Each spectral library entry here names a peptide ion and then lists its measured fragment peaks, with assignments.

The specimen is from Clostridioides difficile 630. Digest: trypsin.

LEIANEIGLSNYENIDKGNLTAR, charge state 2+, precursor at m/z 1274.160
2547.310	100 "parent"
2530.276	20
2528.280	4
2512.274	4
2494.262	1
2305.193	11 "y21"
2287.161	3 "y21-H2O"
2192.092	4 "y20"
2175.080	1 "y20-NH3"
2121.060	3 "y19"
2104.044	2 "y19-NH3"
1989.009	2 "y18-H2O"
1877.978	5 "y17"
1860.954	1 "y17-NH3"
1764.891	3 "y16"
1594.791	24 "y14"
1577.780	8
1576.821	2
1559.773	4
1542.758	1 "b14-H2O"
1507.771	10
1490.729	7 "y13-NH3"
1473.688	1
1393.714	12 "y12"
1375.678	2
1317.669	1 "b12"
1230.644	7 "y11"
1212.641	7 "y11-H2O"
1195.606	1
1101.605	26 "y10"
1084.583	7 "y10-NH3"
1083.596	1 "y10-H2O"
1066.567	1
1022.555	1 "b10-H2O"
1006.452	2
1004.515	1
987.558	5 "y9"
953.532	1 "b9"
936.508	3 "b9-NH3"
891.427	1
874.474	14 "y8"
874.395	1
857.448	1 "y8-NH3"
823.420	3 "b8-NH3"
805.407	1
766.398	1 "b7-NH3"
759.449	66 "y7"
742.418	1 "y7-NH3"
741.432	3 "y7-H2O"
738.405	1
715.422	1
670.341	1 "b6"
653.315	2 "b6-NH3"
635.306	1
631.354	8 "y6"
Assignment confidence: 99%

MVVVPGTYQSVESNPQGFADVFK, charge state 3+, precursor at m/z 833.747
3309.254	2
2851.413	2
2276.001	3
2170.043	4 "y20"
2070.974	36 "y19"
2052.954	12 "y19-H2O"
2035.932	3
1524.746	6
1507.707	2 "y14-NH3"
1491.698	3
1437.693	4 "y13"
1338.636	16 "y12"
1320.616	11 "y12-H2O"
1288.592	3
1271.551	2
1209.591	24 "y11"
1191.570	2 "y11-H2O"
1162.540	3
1122.556	12 "y10"
1105.530	2 "y10-NH3"
1093.446	2
1074.491	1
1067.514	1
1063.468	15
1046.425	1
1045.454	12
1044.522	2 "b10-H2O"
1028.427	6
1017.468	1
1008.514	100 "y9"
1000.438	1
990.505	6 "y9-H2O"
973.476	3
961.460	1
949.429	3
931.414	3
921.446	1
894.433	4 "y8-NH3"
880.413	2
862.394	9
844.383	3
829.409	1
826.374	1
783.404	17 "y7"
733.352	2
726.382	3 "y6"
715.341	5
697.331	2
616.273	5 "int PQGFAD"
579.314	2 "y5"
547.251	3 "int PGTYQ"
508.277	1 "y4"
504.761	1 "y9^2"
330.184	2 "b3"
Assignment confidence: 99%